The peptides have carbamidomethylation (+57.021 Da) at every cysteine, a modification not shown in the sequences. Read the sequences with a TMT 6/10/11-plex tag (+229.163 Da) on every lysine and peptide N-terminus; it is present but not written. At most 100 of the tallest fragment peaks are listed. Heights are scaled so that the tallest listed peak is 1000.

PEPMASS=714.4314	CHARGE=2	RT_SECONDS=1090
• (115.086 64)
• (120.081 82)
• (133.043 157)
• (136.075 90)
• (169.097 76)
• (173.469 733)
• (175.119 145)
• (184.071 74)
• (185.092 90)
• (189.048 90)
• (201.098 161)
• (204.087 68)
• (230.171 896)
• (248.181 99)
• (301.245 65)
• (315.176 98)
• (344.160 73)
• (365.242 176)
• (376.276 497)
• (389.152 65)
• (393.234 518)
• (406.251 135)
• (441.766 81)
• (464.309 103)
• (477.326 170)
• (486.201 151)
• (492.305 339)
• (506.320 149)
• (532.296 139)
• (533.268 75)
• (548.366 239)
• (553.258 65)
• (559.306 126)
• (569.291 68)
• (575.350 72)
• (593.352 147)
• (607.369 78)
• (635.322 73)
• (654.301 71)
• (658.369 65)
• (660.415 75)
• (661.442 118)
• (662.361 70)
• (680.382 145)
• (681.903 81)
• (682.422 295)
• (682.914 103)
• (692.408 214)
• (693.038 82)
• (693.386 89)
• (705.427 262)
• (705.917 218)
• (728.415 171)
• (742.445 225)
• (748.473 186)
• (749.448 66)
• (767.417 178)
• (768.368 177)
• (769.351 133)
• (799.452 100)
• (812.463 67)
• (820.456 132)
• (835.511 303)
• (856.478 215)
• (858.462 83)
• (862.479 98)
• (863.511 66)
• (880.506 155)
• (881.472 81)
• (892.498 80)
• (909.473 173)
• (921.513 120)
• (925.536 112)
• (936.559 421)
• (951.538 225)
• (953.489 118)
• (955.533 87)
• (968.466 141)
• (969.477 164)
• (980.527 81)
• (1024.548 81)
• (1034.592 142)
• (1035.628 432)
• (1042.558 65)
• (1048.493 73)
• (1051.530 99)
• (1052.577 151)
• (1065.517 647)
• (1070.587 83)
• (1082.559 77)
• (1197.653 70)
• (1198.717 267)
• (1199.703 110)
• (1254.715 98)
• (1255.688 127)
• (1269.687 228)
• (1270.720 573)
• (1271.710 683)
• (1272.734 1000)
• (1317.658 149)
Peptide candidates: {"YVTSSIATK": "99%"}
Modified residues: only the fixed ones
Molecular formula: C59[13C]8H112N12[15N]2O19
Calculated monoisotopic mass: 1426.8437 Da
Error: +3.2 ppm
Backbone bonds with an ion: 8 of 8
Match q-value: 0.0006
Measured neutral mass: 1426.848 Da
Specificity: one end was not made by the enzyme
Order not shown by the fragments: none
Labelled peaks: intact tag at 230.17 | b1 at 393.23 | y1 at 376.28 | y8 at 1035.63 | y7 at 936.56 | b2 at 492.31 | y6 at 835.51 | parent-H2O++ at 705.43 | y3 at 548.37 | b7 at 951.54 | parent-NH3++ at 705.92 | y5 at 748.47 | b5 at 767.42 | a1 at 365.24 | y2 at 477.33 | b6 at 880.51 | b8 at 1052.58 | b3 at 593.35 | b4 at 680.38 | b8-H2O at 1034.59 | y4 at 661.44 | a2 at 464.31 | b6-H2O at 862.48 | imm(Y) at 136.08 | b3-H2O at 575.35 | b4-H2O at 662.36

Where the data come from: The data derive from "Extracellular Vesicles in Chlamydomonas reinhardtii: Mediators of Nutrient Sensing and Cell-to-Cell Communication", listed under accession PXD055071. This one is from Chlamydomonas reinhardtii. Sample details: material: extracellular vesicles from culture medium. Proteins were digested with trypsin. For these measurements the instrument was Orbitrap Fusion and fragmentation was done by HCD.